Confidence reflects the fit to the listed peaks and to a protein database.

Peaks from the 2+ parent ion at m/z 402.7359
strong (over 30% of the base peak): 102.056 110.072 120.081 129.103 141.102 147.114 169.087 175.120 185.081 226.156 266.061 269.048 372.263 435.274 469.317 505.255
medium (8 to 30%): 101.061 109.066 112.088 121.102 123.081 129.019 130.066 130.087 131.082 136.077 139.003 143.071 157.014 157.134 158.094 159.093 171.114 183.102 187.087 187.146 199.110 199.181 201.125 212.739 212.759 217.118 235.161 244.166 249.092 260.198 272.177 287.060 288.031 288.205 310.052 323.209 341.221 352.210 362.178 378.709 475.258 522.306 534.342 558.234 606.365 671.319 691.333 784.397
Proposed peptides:
  TPSFPKK [probable]
Elemental formula: C38H61N9O10
Monoisotopic mass: 803.4541 Da
Matched intensity: 19%
Source protein: Interferon-stimulated 20 kDa exonuclease-like 2 (ISG20L2, Q9H9L3)
Organism: Homo sapiens
Neutral mass: 803.457 Da
Stretches of unproven order: S3-F4, P5-K6
Marked peaks:
- 147.114: y_1
- 372.263: y_3
- 606.365: y_5
- 352.210: y_6 2+
- 199.110: b_2
- 129.103: y_1-H2O
- 130.087: y_1-NH3
- 171.114: a_2
- 120.081: F immonium

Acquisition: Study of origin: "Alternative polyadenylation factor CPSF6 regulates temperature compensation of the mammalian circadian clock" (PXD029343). Sample origin: Homo sapiens. Conditions of this sample: strain: U-2 OS; material: cells. Protease used: trypsin. Mass spectrometer: Q Exactive HF. Fragmentation method: HCD.